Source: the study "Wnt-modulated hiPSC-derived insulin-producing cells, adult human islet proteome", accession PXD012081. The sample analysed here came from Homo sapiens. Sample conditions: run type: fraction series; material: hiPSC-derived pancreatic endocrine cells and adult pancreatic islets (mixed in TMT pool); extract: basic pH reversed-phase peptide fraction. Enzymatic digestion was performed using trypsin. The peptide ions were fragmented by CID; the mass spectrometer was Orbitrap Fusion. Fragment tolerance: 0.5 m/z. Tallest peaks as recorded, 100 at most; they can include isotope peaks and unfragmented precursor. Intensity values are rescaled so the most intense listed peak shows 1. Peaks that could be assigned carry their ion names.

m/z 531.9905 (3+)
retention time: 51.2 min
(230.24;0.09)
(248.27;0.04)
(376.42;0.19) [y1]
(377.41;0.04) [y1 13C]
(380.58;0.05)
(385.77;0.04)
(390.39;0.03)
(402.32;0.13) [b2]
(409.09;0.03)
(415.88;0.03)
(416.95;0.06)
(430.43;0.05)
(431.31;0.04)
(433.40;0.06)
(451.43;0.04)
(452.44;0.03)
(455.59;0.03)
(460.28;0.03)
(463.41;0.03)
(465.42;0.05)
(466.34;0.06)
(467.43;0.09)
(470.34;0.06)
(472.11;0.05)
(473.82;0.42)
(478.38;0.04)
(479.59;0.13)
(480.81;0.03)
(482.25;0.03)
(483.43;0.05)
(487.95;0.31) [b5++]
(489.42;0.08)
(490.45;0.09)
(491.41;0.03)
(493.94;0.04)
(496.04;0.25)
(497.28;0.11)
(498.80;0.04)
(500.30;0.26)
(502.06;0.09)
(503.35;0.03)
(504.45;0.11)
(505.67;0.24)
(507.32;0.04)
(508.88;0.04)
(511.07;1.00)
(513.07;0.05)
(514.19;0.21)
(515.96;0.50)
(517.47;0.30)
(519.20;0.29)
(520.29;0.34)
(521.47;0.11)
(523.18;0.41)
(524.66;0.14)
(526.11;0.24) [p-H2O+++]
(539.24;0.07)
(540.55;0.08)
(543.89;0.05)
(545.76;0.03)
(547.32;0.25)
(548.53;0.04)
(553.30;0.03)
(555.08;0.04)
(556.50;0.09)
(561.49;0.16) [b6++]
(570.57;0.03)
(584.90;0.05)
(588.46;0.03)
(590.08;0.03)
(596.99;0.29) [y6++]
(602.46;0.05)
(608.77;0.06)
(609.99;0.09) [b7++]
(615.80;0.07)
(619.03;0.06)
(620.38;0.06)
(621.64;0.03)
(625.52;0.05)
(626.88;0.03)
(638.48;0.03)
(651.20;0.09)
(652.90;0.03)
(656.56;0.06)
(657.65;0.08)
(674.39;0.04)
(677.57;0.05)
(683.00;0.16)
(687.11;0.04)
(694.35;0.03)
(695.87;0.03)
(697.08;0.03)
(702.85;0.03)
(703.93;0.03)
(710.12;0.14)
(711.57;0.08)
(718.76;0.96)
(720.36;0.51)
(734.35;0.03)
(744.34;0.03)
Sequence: [+229.1629]-GDK[+229.1629]TNFPK[+229.1629]
Conf.: 90%
Error: +0.1 ppm | Bonds covered: 4 of 7 | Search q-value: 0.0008 | Observed mass: 1592.950 Da